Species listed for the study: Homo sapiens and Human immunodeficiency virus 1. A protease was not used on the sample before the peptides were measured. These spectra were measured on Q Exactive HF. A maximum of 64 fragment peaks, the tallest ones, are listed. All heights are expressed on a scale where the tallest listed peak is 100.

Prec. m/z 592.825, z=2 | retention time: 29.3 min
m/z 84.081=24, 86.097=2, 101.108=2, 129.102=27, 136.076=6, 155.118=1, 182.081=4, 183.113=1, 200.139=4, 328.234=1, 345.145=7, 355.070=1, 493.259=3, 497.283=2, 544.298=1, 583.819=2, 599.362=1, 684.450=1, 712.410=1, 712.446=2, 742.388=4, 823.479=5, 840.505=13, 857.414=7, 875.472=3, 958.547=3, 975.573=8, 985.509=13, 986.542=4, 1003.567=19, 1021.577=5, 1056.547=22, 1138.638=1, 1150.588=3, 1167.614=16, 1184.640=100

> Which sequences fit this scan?
KAKDRIQYY
Match confidence: 99%
Could also be: nothing close

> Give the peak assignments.
182.08 → y1
345.15 → y2
742.39 → y5
857.41 → y6
985.51 → y7
493.26 → y7++
1056.55 → y8
200.14 → b2
328.23 → b3
599.36 → b5
712.45 → b6
840.51 → b7
1003.57 → b8
183.11 → b2-NH3
823.48 → b7-NH3
986.54 → b8-NH3
101.11 → a1
684.45 → a6
975.57 → a8
583.82 → prec-H2O++
1184.64 → prec
84.08 → imm K-NH3
86.10 → imm L/I
136.08 → imm Y

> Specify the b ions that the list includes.
b2, b3, b5, b6, b7 and b8.